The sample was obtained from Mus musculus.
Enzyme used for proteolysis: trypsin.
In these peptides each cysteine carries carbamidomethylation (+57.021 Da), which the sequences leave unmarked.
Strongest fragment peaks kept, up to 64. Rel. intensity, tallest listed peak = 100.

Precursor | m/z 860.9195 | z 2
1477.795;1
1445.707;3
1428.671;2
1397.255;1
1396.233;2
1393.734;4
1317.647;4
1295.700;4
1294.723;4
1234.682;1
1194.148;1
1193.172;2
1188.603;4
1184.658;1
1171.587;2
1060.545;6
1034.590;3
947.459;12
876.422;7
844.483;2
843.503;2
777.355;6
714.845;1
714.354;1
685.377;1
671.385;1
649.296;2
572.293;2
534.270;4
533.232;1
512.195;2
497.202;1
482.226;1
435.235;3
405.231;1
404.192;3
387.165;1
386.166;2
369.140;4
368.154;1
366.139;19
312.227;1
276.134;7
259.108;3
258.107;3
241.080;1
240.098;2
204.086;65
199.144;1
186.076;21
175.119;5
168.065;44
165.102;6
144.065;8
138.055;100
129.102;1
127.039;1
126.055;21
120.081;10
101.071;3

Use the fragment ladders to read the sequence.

The precursor's neutral mass is 1719.824 Da, given m/z 860.9195 and charge 2+.

In the y series, reading runs from the C-terminus and begins at water plus a proton (19.018):
y1 175.119: +156.101 = R
y3 405.231: +230.112 = maybe M + V; order not shown
y4 534.270: +129.039 = E
y5 649.296: +115.026 = D
y6 777.355: +128.059 = Q
y7 876.422: +99.067 = V
y8 947.459: +71.037 = A
y9 1060.545: +113.086 = L/I
y10 1188.603: +128.058 = Q
y11 1317.647: +129.044 = E
y12 1445.707: +128.060 = Q
MH+ - last y ion: 275.12 = maybe F + Q, or K + M(+15.99); order not shown

b series, N-terminal end first, starting from the mass of a proton (1.007):
b2 276.134: +275.127 = maybe F + Q, or K + M(+15.99); order not shown
b3 404.192: +128.058 = Q
b4 533.232: +129.040 = E

Combined: (275.127 Da)QEQLAVQDE(230.112 Da)R. These steps give only the mass of each gap. Leu and Ile weigh the same, so both are written L.

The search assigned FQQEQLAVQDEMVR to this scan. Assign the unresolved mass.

- FQ: calculated 275.127, observed 275.127
- MV: calculated 230.109, observed 230.112
Peptide mass: 1719.825 Da (calculated).

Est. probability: 0.99
Peak identities:
ion	m/z
imm. Q	101.07
imm. F	120.08
y1	175.12
b2-17	259.11
b2	276.13
int. QQE-18	368.15
int. QQE	386.17
b3-17	387.17
b3	404.19
y3	405.23
b4	533.23
y4	534.27
y5	649.30
y12-18^2	714.35
y12-17^2	714.85
y6	777.36
y7	876.42
y8	947.46
y9	1060.55
y10-17	1171.59
y10	1188.60
y11	1317.65
y12-17	1428.67
y12	1445.71